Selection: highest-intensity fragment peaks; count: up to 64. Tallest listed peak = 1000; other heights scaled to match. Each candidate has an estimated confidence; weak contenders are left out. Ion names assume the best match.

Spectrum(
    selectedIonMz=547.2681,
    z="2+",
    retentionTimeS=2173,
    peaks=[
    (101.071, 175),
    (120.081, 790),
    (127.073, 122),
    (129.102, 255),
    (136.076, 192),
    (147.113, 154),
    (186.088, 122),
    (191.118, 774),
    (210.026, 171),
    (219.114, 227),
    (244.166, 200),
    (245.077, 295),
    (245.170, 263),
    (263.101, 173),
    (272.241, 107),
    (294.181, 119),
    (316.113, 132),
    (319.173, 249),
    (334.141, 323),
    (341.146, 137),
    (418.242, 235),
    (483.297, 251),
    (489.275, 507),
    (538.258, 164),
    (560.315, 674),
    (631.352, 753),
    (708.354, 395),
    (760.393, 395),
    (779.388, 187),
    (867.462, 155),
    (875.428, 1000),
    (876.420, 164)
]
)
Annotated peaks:
319.173  y3+
418.242  y4+
489.275  y5+
560.315  y6+
631.352  y7+
760.393  y8+
875.428  y9+
219.114  b2+
334.141  b3+
191.118  a2+
538.258  parent-H2O++
245.077  int(DE)
263.101  int(FD)
316.113  int(DEA)
120.081  imm. F
Ranking:
#1 AFDEAAAVSGR - 0.99
Modified residues: none
Formula: C46H72N14O17
Intensity explained: 68%
Bond coverage: 7 of 10
Residues whose order the peaks leave open: A1-F2, S9-R11

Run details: Digestion: trypsin. Spectra from Q Exactive, fragmentation method HCD.